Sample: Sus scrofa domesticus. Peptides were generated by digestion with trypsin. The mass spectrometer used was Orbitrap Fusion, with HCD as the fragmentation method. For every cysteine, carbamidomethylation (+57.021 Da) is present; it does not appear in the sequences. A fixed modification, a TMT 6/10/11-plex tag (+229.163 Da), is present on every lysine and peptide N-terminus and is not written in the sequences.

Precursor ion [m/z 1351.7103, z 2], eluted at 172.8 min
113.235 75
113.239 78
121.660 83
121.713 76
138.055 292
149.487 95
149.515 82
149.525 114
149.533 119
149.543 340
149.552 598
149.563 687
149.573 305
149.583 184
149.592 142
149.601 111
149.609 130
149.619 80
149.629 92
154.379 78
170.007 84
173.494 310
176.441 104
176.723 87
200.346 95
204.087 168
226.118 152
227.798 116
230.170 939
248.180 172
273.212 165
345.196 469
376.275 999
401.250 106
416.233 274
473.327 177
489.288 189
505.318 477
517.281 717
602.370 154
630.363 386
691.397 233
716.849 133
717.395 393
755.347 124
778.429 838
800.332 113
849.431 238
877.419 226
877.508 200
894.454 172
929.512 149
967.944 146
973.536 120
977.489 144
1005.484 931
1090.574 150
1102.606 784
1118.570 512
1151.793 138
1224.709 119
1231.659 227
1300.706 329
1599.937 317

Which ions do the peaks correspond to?
m/z 226.118: int PQ
m/z 230.170: cleaved tag
m/z 345.196: b1
m/z 376.275: y1
m/z 416.233: b2
m/z 489.288: a3
m/z 505.318: y2
m/z 517.281: b3
m/z 602.370: a4
m/z 630.363: b4
m/z 691.397: y3
m/z 717.395: b5
m/z 778.429: y4
m/z 849.431: a6
m/z 877.419: b6
m/z 977.489: a7
m/z 1005.484: b7
m/z 1090.574: a8
m/z 1102.606: y7
m/z 1118.570: b8
m/z 1231.659: b9
m/z 1300.706: y9

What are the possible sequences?
DATLSCQIIGNPTPQVSWEK
Chance of being right: 99%
Other candidates: none close